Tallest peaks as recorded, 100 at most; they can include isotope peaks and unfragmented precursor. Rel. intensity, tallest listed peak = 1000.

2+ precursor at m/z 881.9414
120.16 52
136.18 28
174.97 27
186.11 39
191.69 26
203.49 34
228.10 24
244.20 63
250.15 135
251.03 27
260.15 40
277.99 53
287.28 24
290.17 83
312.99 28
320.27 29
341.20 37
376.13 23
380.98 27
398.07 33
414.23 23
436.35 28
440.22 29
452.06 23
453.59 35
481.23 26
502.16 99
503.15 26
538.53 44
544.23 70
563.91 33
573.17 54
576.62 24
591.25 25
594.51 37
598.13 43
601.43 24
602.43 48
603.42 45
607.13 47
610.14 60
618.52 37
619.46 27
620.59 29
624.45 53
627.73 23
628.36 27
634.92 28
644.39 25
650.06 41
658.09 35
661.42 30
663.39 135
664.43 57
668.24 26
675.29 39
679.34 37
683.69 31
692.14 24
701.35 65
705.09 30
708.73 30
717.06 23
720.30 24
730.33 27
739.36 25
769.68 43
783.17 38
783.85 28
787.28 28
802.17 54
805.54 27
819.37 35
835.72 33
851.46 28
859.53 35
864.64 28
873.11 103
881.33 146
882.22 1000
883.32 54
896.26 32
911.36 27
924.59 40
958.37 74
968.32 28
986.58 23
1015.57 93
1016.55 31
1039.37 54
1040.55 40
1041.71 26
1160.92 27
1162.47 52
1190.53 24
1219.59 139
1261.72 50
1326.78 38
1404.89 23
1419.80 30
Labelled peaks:
174.97	y1
290.17	y2
502.16	y4
573.17	y5
701.35	y6
958.37	y9
1015.57	y10
1162.47	y11
1219.59	y12
610.14	y12^2
1419.80	y14
186.11	b2
544.23	b6
601.43	b7
805.54	b9
1190.53	b13
1261.72	b14
414.23	b5-17
730.33	b8-18
720.30	a8
873.11	precursor-18^2
120.16	F immonium
503.15	y4+i
1016.55	y10+i
Call: GKGTSIGFGASVQAPDDR (0.99)
Error: +2.1 ppm
Intensity explained: 25%
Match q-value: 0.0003
Protein: ATP-dependent Clp protease ATP-binding subunit ClpX (clpX, A9W5F6)
Organism: Methylorubrum extorquens

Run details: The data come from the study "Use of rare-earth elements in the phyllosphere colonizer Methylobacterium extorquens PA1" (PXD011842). Taxon: Methylorubrum extorquens PA1. The sample: strain: PA1; material: bacterial cells. Peptides were produced with trypsin as the protease. Instrument = Orbitrap Fusion; fragmentation = HCD. Fragments were measured at unit resolution, so match them within 0.5 m/z.